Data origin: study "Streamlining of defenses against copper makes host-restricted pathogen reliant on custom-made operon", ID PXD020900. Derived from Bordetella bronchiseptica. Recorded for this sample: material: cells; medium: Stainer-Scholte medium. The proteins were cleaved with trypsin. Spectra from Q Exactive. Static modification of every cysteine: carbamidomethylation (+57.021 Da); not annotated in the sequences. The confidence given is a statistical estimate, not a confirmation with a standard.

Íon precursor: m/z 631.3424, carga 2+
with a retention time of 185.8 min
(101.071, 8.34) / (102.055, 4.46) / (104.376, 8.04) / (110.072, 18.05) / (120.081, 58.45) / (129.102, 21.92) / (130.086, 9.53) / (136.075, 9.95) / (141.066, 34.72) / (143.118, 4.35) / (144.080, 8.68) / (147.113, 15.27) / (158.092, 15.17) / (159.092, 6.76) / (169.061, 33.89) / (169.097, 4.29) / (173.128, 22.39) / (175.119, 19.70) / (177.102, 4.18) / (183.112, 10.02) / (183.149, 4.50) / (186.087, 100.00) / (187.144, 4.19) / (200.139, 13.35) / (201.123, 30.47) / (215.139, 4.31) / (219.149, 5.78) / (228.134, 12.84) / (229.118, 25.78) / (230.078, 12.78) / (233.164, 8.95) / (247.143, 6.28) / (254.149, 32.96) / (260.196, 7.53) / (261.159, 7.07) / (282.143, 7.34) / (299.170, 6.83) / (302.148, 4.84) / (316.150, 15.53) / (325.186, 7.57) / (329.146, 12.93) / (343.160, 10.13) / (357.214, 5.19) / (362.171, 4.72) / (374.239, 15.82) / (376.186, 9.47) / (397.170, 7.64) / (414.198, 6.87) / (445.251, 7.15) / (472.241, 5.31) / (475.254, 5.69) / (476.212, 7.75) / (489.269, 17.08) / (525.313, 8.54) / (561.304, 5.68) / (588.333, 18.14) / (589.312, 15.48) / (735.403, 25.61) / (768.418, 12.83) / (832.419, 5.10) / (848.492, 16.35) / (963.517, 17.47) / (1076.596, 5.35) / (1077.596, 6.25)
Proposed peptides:
  ANLDLFVDNIK	0.99
Theoretical neutral mass: 1260.6714 Da
Mass error: -0.9 ppm
Cleavages seen: 9 of 10
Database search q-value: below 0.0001
Protein match: site-specific DNA-methyltransferase (adenine-specific) (BB0912, A0A0H3LJK0)
Position in protein: 503-513
Species: Bordetella bronchiseptica
Measured neutral mass: 1260.670 Da
Order not fixed by the main ion series: A1-N2
Peaks accounted for:
(101.071, 8.34) (n/a) / (102.055, 4.46) (n/a) / (104.376, 8.04) (n/a) / (110.072, 18.05) (n/a) / (120.081, 58.45) (immonium F) / (129.102, 21.92) (y1-H2O) / (130.086, 9.53) (y1-NH3) / (136.075, 9.95) (n/a) / (141.066, 34.72) (n/a) / (143.118, 4.35) (n/a) / (144.080, 8.68) (n/a) / (147.113, 15.27) (y1) / (158.092, 15.17) (a2) / (159.092, 6.76) (n/a) / (169.061, 33.89) (b2-NH3) / (169.097, 4.29) (n/a) / (173.128, 22.39) (n/a) / (175.119, 19.70) (n/a) / (177.102, 4.18) (n/a) / (183.112, 10.02) (n/a) / (183.149, 4.50) (n/a) / (186.087, 100.00) (b2) / (187.144, 4.19) (n/a) / (200.139, 13.35) (int. NL-CO) / (201.123, 30.47) (int. LD-CO) / (215.139, 4.31) (n/a) / (219.149, 5.78) (int. FV-CO) / (228.134, 12.84) (int. NL) / (229.118, 25.78) (int. LD) / (230.078, 12.78) (int. DN) / (233.164, 8.95) (int. LF-CO) / (247.143, 6.28) (int. FV) / (254.149, 32.96) (n/a) / (260.196, 7.53) (y2) / (261.159, 7.07) (int. LF) / (282.143, 7.34) (b3-NH3) / (299.170, 6.83) (b3) / (302.148, 4.84) (n/a) / (316.150, 15.53) (n/a) / (325.186, 7.57) (n/a) / (329.146, 12.93) (int. VDN) / (343.160, 10.13) (int. NLD) / (357.214, 5.19) (y3-NH3) / (362.171, 4.72) (int. FVD) / (374.239, 15.82) (y3) / (376.186, 9.47) (int. DLF) / (397.170, 7.64) (b4-NH3) / (414.198, 6.87) (b4) / (445.251, 7.15) (n/a) / (472.241, 5.31) (y4-NH3) / (475.254, 5.69) (int. DLFV) / (476.212, 7.75) (int. FVDN) / (489.269, 17.08) (y4) / (525.313, 8.54) (n/a) / (561.304, 5.68) (n/a) / (588.333, 18.14) (y5) / (589.312, 15.48) (n/a) / (735.403, 25.61) (y6) / (768.418, 12.83) (n/a) / (832.419, 5.10) (n/a) / (848.492, 16.35) (y7) / (963.517, 17.47) (y8) / (1076.596, 5.35) (y9) / (1077.596, 6.25) (y9 M+1)